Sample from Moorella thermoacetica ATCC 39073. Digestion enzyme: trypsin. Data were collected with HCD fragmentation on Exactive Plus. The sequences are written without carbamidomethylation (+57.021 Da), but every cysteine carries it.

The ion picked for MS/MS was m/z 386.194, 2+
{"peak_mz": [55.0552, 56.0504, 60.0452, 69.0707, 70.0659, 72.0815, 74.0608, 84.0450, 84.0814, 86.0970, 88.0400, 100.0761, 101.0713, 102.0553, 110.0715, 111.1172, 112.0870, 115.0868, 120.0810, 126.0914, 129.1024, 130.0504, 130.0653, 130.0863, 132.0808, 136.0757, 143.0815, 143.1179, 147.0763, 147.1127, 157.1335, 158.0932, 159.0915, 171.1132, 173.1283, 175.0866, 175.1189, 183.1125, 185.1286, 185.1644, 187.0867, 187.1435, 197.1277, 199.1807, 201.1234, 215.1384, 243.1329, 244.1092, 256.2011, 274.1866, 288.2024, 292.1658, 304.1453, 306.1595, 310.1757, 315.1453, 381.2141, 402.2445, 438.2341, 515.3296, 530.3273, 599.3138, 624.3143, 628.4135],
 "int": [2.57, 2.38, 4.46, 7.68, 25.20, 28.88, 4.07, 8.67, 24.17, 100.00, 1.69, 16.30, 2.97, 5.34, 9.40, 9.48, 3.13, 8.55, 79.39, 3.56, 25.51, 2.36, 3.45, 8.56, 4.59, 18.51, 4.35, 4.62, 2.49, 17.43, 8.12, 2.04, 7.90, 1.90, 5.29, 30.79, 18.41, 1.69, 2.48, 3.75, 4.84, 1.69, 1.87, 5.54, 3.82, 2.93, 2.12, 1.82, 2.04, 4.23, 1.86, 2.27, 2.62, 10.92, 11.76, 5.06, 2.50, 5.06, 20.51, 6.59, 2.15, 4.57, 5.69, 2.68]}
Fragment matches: imm(F) = 120.0810, y1 = 175.1189, imm(S) = 60.0452, a1 = 74.0608, imm(R-NH3) = 112.0870, y1-NH3 = 158.0932
Putative IDs:
1. TGGFFSR 60%
2. anything else 40%